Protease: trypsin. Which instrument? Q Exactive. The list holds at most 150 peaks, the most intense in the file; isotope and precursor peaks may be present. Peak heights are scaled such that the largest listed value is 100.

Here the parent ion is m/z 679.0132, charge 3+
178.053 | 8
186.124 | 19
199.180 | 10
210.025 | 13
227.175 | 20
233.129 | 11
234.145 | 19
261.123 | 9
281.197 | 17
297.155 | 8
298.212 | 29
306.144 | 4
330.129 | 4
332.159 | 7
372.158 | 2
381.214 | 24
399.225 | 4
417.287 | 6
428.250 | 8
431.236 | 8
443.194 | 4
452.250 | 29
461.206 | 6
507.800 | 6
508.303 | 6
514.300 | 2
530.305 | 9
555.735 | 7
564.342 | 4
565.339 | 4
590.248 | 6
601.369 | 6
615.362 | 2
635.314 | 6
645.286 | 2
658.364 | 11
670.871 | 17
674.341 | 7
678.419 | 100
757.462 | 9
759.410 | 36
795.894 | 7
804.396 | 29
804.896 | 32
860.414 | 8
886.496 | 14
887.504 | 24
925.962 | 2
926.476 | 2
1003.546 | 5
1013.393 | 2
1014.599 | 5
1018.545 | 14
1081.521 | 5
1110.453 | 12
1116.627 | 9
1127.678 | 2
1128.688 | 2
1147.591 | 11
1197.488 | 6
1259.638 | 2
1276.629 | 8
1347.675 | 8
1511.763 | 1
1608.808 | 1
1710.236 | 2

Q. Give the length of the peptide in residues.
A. 17 residues.

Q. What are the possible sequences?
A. GKLEPYAEEMKTQVQQR (firm)

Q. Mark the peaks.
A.
186.124  b2
281.197  b3-H2O
330.129  AEE internal
332.159  PYA internal
428.250  b4
431.236  y3
461.206  EPYA internal
530.305  y4
590.248  PYAEE internal
658.364  y5
674.341  y11²⁺
759.410  b7
804.396  y13²⁺
804.896  y13²⁺+i
860.414  y14-NH3²⁺
887.504  y7
1018.545  y8
1147.591  y9
1276.629  b11
1347.675  y11

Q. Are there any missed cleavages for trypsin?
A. Yes; the enzyme missed 2, after K2 and K11.

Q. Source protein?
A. Apolipoprotein A-IV (LOC106577505, A0A1S3N6W3), residues 116 to 132 (not unique: other genes encoding it, 1).

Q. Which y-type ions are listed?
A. y3, y4, y5, y7, y8, y9, y11 and y13.

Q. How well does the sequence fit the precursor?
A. The theoretical value, m/z 679.0141, yields a relative error of -1.3 ppm.